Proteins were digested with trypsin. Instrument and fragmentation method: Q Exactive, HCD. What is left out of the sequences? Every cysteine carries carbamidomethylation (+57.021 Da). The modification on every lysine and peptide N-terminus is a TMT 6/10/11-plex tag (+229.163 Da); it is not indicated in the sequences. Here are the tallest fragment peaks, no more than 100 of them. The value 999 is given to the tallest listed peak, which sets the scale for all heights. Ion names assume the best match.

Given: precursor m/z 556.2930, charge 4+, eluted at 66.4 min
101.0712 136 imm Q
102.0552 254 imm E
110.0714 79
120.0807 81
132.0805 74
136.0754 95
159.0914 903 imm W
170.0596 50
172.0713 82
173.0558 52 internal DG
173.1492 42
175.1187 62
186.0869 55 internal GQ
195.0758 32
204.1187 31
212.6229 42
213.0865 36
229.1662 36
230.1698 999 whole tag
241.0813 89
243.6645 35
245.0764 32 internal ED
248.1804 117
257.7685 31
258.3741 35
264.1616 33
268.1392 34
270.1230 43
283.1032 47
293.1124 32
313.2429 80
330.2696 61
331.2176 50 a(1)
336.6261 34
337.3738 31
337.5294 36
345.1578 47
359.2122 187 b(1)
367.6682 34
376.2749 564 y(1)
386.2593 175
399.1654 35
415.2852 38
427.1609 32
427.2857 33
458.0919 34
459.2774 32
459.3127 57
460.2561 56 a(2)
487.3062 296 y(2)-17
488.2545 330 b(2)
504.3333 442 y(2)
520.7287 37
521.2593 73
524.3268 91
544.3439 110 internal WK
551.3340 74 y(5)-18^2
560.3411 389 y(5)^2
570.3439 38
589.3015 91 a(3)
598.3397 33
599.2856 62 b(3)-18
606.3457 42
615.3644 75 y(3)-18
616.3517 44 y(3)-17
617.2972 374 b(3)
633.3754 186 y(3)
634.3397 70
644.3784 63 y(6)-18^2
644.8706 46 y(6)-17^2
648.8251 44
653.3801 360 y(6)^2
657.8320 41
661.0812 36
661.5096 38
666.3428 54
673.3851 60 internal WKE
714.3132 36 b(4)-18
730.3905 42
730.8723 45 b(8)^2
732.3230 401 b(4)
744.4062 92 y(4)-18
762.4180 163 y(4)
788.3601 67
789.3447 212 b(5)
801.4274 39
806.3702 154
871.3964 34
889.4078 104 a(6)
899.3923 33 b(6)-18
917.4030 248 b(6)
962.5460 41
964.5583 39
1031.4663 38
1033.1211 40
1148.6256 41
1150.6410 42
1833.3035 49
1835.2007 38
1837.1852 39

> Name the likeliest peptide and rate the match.
EEEDGQWKEEQK
Match confidence: confident, 99%

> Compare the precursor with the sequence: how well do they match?
Theory gives m/z 556.2941; the error is then -1.9 ppm.

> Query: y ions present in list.
y1, y2, y3, y4, y5 and y6.

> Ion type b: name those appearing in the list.
b1, b2, b3, b4, b5, b6 and b8.